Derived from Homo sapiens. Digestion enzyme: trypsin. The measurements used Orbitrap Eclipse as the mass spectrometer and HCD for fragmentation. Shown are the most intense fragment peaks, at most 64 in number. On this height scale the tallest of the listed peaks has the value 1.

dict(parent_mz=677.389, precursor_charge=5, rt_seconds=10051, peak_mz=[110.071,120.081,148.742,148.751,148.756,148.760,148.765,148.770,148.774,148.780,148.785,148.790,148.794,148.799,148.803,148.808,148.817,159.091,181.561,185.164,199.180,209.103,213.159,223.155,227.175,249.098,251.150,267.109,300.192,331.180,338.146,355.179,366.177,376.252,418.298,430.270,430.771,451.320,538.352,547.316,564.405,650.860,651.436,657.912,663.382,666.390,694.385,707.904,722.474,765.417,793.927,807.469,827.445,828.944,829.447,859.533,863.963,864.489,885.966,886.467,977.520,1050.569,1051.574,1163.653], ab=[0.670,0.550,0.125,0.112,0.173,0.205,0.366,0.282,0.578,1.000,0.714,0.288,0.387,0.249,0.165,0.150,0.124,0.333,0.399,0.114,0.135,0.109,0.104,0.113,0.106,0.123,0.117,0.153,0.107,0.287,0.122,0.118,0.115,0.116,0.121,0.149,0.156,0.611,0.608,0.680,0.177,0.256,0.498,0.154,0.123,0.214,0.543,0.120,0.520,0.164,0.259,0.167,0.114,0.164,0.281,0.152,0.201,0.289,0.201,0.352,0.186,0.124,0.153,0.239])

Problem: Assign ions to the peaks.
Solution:
- y1, 451.320
- y2, 538.352
- y3, 651.436
- y4, 722.474
- y5, 859.533
- y5^2, 430.270
- b1, 376.252
- b3, 547.316
- b4, 694.385
- b5, 807.469
- b6, 864.489
- b7, 1050.569
- b8, 1163.653
- b9^2, 650.860
- b13^2, 828.944
- b14^2, 885.966
- b16-NH3^2, 977.520
- a4, 666.390
- internal-VL-CO, 185.164
- internal-LL-CO, 199.180
- internal-HA, 209.103
- internal-VL, 213.159
- internal-LH-CO, 223.155
- internal-LL, 227.175
- internal-EH-H2O, 249.098
- internal-LH, 251.150
- internal-EH, 267.109
- internal-LSV, 300.192
- internal-EHA, 338.146
- internal-HID, 366.177
- imm. H, 110.071
- imm. F, 120.081
- imm. W, 159.091
- y5^2 isotope, 430.771
- b13^2 isotope, 829.447
- b14^2 isotope, 886.467
- b7 isotope, 1051.574

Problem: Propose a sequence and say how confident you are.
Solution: {"[TMTpro]-AGNFIGWLHIDGANLSVLLVEHALSK[TMTpro]": "99%"}

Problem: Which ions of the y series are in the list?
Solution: y1, y2, y3, y4 and y5.